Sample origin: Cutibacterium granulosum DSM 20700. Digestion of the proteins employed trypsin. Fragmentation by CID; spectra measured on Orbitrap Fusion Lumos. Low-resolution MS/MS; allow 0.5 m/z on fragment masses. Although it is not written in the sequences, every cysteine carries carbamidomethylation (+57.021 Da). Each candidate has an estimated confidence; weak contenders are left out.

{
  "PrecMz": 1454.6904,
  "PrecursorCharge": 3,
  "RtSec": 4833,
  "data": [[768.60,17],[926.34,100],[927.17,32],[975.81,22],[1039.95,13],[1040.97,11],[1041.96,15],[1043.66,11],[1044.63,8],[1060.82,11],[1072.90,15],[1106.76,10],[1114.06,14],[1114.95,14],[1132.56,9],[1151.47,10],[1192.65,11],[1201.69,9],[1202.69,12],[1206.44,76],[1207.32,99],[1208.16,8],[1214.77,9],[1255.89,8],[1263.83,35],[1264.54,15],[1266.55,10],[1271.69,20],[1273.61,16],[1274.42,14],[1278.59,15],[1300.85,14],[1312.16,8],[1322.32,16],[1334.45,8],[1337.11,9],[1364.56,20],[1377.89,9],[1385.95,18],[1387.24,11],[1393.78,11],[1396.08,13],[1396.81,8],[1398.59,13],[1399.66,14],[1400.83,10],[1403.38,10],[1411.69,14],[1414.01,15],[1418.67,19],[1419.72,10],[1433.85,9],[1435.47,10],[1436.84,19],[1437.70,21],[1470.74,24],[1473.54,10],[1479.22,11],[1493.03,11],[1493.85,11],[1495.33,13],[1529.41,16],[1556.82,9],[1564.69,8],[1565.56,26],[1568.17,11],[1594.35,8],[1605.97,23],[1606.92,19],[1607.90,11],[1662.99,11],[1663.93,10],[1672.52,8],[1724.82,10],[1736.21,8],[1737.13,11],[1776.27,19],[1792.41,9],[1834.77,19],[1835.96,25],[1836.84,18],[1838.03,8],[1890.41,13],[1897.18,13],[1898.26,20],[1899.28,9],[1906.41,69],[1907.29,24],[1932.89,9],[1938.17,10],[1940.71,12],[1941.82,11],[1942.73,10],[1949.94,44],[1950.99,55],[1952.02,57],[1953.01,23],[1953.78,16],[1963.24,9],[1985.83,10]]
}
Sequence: unknown